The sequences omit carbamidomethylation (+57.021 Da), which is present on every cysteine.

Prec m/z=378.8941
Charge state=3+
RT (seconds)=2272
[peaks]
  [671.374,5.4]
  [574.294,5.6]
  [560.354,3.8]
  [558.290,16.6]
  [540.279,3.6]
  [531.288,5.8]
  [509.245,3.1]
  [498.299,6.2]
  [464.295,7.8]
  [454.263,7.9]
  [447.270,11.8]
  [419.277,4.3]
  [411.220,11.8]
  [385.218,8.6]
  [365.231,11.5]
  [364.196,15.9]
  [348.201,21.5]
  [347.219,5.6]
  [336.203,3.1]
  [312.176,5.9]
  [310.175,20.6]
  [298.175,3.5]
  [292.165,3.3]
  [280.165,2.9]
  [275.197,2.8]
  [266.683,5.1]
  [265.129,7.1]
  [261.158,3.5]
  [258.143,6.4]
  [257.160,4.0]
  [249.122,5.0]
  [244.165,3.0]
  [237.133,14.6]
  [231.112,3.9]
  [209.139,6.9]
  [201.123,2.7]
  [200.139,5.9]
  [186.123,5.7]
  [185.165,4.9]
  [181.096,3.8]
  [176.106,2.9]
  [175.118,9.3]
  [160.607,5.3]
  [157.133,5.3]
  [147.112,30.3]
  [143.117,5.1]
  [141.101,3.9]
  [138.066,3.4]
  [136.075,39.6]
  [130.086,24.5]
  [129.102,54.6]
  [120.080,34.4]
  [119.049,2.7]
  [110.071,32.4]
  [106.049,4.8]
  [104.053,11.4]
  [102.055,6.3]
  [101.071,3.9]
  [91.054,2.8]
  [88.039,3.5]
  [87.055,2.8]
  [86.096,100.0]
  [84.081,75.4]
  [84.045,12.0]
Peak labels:
mz,ion
147.112,y1
310.175,y2
411.220,y3
558.290,y4
671.374,y5
365.231,b3
464.295,b4
129.102,y1-H2O
130.086,y1-NH3
292.165,y2-H2O
540.279,y4-H2O
347.219,b3-H2O
348.201,b3-NH3
447.270,b4-NH3
560.354,b5-NH3
209.139,internal-VH-CO
231.112,internal-FT-H2O
237.133,internal-VH
249.122,internal-FT
261.158,internal-IF
336.203,internal-VHV
84.081,imm K-NH3
86.096,imm L/I
110.071,imm H
120.080,imm F
136.075,imm Y
Interpretation: KVHVIFTYK - almost certain, 99%
Elemental formula: C56H87N13O12 | Intensity explained: 73% | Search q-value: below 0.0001 | Precursor neutral mass: 1133.660 Da

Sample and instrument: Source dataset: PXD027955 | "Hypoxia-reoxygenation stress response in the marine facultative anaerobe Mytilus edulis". The sample was sourced from Mytilus edulis. Sample conditions: material: digestive gland mitochondria; extract: phosphoprotein enrichment; treatment: hypoxia-reoxygenation (10 min anoxia, 15 min reoxygenation). Digestion was done with trypsin. Instrument used: Q Exactive.